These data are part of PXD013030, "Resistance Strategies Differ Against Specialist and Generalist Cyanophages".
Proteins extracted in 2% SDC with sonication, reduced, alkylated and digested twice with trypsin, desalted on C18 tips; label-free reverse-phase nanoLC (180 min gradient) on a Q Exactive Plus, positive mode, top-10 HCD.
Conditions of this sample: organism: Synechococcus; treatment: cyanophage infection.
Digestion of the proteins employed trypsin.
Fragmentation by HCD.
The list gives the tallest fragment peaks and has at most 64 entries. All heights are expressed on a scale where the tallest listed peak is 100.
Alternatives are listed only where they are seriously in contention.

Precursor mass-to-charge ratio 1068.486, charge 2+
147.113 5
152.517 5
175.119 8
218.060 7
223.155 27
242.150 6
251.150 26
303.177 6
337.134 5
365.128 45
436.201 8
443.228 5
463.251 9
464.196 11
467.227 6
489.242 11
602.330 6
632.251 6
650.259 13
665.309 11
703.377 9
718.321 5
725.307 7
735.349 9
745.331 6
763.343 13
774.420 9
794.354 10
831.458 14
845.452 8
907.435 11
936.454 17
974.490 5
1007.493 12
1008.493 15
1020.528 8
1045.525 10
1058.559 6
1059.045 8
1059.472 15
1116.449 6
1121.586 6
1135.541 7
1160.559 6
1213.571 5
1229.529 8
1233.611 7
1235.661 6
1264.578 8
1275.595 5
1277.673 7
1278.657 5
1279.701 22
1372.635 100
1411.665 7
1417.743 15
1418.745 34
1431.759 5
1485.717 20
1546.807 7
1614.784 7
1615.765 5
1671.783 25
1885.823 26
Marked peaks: 147.11 (y1), 463.25 (y4), 665.31 (y6), 794.35 (y7), 907.44 (y8), 1020.53 (y9), 1135.54 (y10), 1264.58 (y11), 1411.67 (y12), 1885.82 (y16), 251.15 (b2), 467.23 (b4), 725.31 (b6), 1116.45 (b9), 1229.53 (b10), 223.16 (a2), 1059.47 (precursor-18^2)
Proposed sequence: HITDEEFEDILESDTSQK
Confidence in the match: very high, 99%
Other possibilities: none close
Modifications: none
Elemental formula: C90H138N22O38
Theoretical neutral mass: 2134.9542 Da
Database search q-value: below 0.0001
Stretches of unproven order: H1-I2, T3-D4, S13-D14, T15-Q17
Probably mixed in: C[Carbamidomethyl]GFVGELPDDAEAATLGEQR, 2+, precursor 1067.99. Ions: 175.12 (y1), 218.06 (b2), 303.18 (y2), 365.13 (b3), 464.20 (b4), 489.24 (y4), 602.33 (y5), 650.26 (b6), 703.38 (y6), 763.34 (b7), 845.45 (y8), 974.49 (y9), 1045.53 (y10), 1160.56 (y11), 1372.64 (y13), 1485.72 (y14), 1671.78 (y16)